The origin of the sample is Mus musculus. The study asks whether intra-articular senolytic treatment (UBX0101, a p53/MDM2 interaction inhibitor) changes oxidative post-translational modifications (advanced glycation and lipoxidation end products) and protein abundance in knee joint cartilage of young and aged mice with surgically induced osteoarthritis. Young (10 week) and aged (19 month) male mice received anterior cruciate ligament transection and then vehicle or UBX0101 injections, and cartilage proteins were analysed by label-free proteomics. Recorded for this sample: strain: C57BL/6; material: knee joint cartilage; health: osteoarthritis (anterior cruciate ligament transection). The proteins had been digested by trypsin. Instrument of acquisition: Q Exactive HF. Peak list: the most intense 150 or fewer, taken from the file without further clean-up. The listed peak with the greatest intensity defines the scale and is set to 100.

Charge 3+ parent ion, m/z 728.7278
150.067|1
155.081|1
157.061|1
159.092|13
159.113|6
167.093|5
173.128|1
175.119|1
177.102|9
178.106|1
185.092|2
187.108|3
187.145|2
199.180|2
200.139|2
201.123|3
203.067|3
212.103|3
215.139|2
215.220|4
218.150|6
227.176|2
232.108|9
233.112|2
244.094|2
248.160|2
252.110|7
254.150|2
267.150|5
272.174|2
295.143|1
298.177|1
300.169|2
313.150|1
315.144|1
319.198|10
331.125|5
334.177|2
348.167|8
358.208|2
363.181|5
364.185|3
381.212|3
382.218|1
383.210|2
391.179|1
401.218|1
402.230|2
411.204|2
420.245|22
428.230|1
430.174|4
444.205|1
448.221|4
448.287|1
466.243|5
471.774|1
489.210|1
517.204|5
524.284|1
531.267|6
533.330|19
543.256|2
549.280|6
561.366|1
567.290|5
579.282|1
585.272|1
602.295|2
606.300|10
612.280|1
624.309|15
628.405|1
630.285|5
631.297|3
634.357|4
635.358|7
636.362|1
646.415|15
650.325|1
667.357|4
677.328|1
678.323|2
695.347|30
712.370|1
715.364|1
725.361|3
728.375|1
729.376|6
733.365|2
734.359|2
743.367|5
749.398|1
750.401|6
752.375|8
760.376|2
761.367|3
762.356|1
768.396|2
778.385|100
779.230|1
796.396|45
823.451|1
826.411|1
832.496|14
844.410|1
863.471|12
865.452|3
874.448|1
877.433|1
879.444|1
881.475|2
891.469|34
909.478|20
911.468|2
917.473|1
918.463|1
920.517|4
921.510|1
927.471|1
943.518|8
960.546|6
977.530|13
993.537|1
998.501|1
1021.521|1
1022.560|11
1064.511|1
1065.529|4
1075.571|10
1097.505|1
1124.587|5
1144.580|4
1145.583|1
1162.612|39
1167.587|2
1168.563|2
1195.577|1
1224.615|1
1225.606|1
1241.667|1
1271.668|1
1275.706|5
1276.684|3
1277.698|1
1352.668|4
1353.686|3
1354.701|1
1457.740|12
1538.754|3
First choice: [+57.0215]-HGLTTGATLISDQWLLTTAK
ID confidence: 50%
Alternative assignments: H[+57.0215]GLTTGATLISDQWLLTTAK - 20%
Same sequence; the site is what is uncertain.
Ion assignments for the first candidate: y(2)+ = 218.150 | y(3)+ = 319.198 | y(4)+ = 420.245 | y(5)+ = 533.330 | y(6)+ = 646.415 | y(7)+ = 832.496 | y(8)+ = 960.546 | y(9)+ = 1075.571 | y(10)+ = 1162.612 | y(11)+ = 1275.706 | b(2)+ = 252.110 | b(4)+ = 466.243 | b(5)+ = 567.290 | b(6)+ = 624.309 | b(7)+ = 695.347 | b(8)+ = 796.396 | b(9)+ = 909.478 | b(10)+ = 1022.560 | b(12)+ = 1224.615 | b(13)+ = 1352.668 | b(14)+ = 1538.754 | y(2)-H2O+ = 200.139 | y(2)-NH3+ = 201.123 | y(4)-H2O+ = 402.230 | y(6)-H2O+ = 628.405 | y(8)-NH3+ = 943.518 | y(8)-H2O++ = 471.774 | b(5)-H2O+ = 549.280 | b(6)-H2O+ = 606.300 | b(7)-H2O+ = 677.328 | b(8)-H2O+ = 778.385 | b(9)-H2O+ = 891.469 | b(14)-NH3++ = 761.367 | b(16)-NH3++ = 874.448 | a(1)+ = 167.093 | a(7)+ = 667.357 | a(8)+ = 768.396 | int. LT-CO = 187.145 | int. LI-CO = 199.180 | int. SD = 203.067 | int. LT = 215.139 | int. LI = 227.176 | int. DQ = 244.094 | int. WL-CO = 272.174 | int. WL = 300.169 | int. QW = 315.144 | int. SDQ = 331.125 | int. QWL = 428.230 | int. DQW = 430.174 | int. SDQW = 517.204 | int. DQWL = 543.256 | immonium W = 159.092